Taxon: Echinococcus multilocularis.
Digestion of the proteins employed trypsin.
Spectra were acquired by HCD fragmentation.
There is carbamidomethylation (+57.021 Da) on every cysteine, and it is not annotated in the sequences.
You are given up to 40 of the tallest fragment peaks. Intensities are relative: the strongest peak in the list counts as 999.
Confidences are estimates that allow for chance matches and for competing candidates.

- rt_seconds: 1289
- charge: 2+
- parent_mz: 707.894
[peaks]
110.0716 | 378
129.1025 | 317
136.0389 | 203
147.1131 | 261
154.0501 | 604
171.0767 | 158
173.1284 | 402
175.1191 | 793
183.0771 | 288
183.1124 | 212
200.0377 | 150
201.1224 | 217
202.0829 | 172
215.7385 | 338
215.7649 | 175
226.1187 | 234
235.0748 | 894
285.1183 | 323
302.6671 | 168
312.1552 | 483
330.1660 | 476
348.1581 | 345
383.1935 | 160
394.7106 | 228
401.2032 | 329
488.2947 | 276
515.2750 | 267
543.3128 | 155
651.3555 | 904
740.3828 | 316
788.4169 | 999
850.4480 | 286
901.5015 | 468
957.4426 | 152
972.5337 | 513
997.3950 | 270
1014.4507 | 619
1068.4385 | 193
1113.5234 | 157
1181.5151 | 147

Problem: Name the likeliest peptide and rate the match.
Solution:
#1 ISELALHYANKR, probability 0.99

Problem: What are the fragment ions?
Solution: {"175.1191": "y1", "488.2947": "y4", "651.3555": "y5", "788.4169": "y6", "394.7106": "y6(2+)", "901.5015": "y7", "972.5337": "y8", "543.3128": "y9(2+)", "201.1224": "b2", "330.1660": "b3", "183.1124": "b2-H2O", "312.1552": "b3-H2O", "173.1284": "a2", "401.2032": "internal SELA", "110.0716": "Imm-H"}
Looks chimeric with: NSTVGGCPQPGWR (2+), giving b2 202.0829, y4 515.2750, y6 740.3828, y9 1014.4507, y10 1113.5234